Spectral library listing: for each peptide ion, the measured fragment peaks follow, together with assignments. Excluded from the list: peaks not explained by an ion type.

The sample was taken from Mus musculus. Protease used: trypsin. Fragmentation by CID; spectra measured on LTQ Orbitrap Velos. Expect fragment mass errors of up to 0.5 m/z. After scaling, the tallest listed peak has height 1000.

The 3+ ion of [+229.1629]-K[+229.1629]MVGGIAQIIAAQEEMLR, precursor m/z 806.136
[522.98,214] b(6)^2
[558.55,362] b(7)^2
[622.53,916] b(8)^2
[677.38,142] y(5)
[679.10,1000] b(9)^2
[718.31,107] b(2)
[735.71,806] b(10)^2
[771.21,771] b(11)^2
[788.45,172] y(6)-NH3
[789.51,177] a(3)
[874.47,109] b(4)
[876.48,403] y(7)
[877.59,133] y(7) 13C
[915.83,698] y(17)^2
[935.52,111] b(14)^2
[947.37,409] y(8)
[948.35,248] y(8) 13C
[999.75,137] b(15)^2
[1044.71,122] b(6)
[1060.49,444] y(9)
[1061.45,318] y(9) 13C
[1173.58,130] y(10)
How sure: secure